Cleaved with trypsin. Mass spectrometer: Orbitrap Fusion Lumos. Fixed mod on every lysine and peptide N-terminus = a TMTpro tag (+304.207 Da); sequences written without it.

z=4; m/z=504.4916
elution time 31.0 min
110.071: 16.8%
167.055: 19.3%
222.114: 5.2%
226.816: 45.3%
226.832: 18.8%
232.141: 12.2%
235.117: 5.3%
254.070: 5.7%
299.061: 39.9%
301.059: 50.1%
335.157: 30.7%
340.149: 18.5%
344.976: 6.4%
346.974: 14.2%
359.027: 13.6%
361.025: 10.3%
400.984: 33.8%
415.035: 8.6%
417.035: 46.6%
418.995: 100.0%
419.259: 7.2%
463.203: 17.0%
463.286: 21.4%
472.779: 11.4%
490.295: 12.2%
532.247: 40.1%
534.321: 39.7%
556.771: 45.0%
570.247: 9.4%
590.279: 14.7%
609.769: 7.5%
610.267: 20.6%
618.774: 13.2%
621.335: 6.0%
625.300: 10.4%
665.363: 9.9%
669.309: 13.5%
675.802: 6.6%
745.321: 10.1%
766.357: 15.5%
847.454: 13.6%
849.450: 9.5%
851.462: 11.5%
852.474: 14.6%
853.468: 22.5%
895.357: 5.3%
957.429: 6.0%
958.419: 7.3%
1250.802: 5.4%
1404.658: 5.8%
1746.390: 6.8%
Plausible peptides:
  GTAMNPVDHPHGGGEGR with a sodium ion in place of a proton (+21.982 Da) (unlocalised) (prob. 90%)
Neutral mass: 2013.937 Da
Peak identities:
532.25 → y6
534.32 → b3
335.16 → y7^2
463.29 → b2
610.27 → y12-17^2
110.07 → immonium H
766.36 → y8
669.31 → y7
618.77 → y12^2
232.14 → y2
625.30 → b9^2
665.36 → b4
570.25 → y11^2
609.77 → y12-18^2
675.80 → y13^2